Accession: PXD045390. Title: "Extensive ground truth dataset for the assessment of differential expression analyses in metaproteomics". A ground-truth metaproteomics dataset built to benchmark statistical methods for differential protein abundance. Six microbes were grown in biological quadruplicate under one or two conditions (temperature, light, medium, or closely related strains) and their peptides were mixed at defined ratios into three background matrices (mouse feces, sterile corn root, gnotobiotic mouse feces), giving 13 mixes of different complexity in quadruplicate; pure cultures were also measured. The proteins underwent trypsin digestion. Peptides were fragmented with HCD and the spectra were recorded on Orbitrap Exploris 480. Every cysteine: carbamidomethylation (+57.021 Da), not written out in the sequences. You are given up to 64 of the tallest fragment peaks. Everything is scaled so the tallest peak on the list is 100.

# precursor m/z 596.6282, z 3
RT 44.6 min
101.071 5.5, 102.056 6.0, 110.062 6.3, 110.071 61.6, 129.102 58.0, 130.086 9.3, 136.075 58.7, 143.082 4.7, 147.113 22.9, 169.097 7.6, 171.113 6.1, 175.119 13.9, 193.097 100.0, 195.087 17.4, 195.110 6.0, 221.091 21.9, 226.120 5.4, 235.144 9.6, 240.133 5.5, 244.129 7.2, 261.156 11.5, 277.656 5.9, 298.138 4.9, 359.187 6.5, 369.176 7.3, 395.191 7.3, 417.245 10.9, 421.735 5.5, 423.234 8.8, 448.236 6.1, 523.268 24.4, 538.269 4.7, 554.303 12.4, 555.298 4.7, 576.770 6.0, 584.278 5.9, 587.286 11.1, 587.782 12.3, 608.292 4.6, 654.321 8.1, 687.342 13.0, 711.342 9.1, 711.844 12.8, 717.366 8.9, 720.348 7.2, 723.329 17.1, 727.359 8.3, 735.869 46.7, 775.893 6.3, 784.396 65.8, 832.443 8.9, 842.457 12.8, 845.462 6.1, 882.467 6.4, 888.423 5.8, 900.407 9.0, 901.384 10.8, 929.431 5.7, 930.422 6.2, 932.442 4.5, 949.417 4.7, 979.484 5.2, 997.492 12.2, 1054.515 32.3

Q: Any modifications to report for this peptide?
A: Negative.

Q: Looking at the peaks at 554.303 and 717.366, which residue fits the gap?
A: The separation is 163.063, consistent with tyrosine (Y) at residue mass 163.063.

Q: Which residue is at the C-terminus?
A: K (lysine).

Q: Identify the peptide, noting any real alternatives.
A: {"GYPPAEAAADKYHGVNK": 0.99}

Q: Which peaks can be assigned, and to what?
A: 102.056 = imm E, 110.071 = imm H, 129.102 = y1-H2O, 130.086 = y1-NH3, 136.075 = imm Y, 143.082 = internal AA, 147.113 = y1, 169.097 = internal PA, 193.097 = a2, 195.087 = internal HG, 221.091 = b2, 244.129 = y2-NH3, 261.156 = y2, 277.656 = y5++, 298.138 = internal PAE, 359.187 = y6++, 369.176 = internal PAEA, 395.191 = internal PPAE, 417.245 = y4, 423.234 = y7++, 523.268 = y15+++, 554.303 = y5, 687.342 = y13++, 717.366 = y6, 727.359 = y14-NH3++, 735.869 = y14++, 784.396 = y15++, 845.462 = y7